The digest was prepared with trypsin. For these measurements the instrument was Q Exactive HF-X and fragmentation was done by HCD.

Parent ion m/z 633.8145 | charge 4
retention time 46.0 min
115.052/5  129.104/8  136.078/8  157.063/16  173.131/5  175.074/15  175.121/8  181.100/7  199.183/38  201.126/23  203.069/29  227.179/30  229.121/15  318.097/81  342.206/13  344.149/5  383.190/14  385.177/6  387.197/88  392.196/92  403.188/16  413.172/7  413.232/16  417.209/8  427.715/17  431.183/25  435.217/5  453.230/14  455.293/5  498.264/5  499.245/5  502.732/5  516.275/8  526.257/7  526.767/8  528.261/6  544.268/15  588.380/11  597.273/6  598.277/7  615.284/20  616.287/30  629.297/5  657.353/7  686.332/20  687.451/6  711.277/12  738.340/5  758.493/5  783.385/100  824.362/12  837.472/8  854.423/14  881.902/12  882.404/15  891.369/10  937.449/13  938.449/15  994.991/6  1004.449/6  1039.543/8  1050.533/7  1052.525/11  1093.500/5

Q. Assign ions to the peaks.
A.
175.074: a2
175.121: y1
199.183: int(LL-CO)
201.126: int(DL-CO)
203.069: b2
227.179: int(LL)
229.121: int(DL)
318.097: b3
342.206: int(DLL)
344.149: int(DDL)
383.190: y7-H2O^2
385.177: int(DPTA)
392.196: y7^2
403.188: a4
413.172: b4-H2O
413.232: y3
427.715: y8^2
431.183: b4
455.293: int(DLLL)
516.275: a5
526.257: b5-H2O
526.767: y10^2
528.261: y4
544.268: b5
657.353: b6
686.332: y6
738.340: y14^2
783.385: y7
854.423: y8
881.902: y17^2
882.404: y17^2 isotope
938.449: y18^2
994.991: y19^2
1039.543: b10-H2O
1052.525: y10

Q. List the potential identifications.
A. SDDLLLITADHGNDPTAPGTDHTR
Confidence: secure

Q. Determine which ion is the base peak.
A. The peak at m/z 783.385 belongs to y7, i.e. the last 7 residues (PGTDHTR), charge 1+.